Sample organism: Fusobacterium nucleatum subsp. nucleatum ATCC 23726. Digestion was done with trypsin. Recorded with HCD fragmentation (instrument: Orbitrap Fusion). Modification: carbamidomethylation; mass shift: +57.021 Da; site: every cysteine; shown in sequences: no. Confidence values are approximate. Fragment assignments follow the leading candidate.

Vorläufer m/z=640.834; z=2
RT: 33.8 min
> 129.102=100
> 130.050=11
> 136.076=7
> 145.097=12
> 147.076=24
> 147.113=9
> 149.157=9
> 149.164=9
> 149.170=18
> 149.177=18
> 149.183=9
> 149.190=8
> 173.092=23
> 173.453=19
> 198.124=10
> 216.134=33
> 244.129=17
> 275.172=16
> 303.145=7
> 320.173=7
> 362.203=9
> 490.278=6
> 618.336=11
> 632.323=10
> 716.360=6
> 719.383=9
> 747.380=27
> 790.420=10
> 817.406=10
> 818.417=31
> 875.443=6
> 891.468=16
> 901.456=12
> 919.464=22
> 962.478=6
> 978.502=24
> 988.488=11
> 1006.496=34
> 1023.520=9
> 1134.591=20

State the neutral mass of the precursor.
The neutral mass is 1279.653 Da, from (m/z − 1.00728) × 2.

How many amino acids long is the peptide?
11 amino acid residues.

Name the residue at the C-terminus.
Q = glutamine.

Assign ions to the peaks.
{"147.076": "y1 +Q", "275.172": "y2 +K", "362.203": "y3 +S", "320.173": "b2 +YR", "490.278": "b4 +GI", "618.336": "b5 +Q", "747.380": "b6 +E", "818.417": "b7 +A", "919.464": "b8 +T", "1006.496": "b9 +S", "1134.591": "b10 +K", "130.050": "y1-17", "303.145": "b2-17", "901.456": "b8-18", "988.488": "b9-18", "719.383": "a6", "790.420": "a7", "891.468": "a8", "978.502": "a9", "632.323": "precursor-17^2", "145.097": "int(AT-28)", "173.092": "int(AT)", "198.124": "int(SK-18)", "216.134": "int(SK)", "136.076": "immonium Y"}

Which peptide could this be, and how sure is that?
YRGIQEATSKQ (0.99)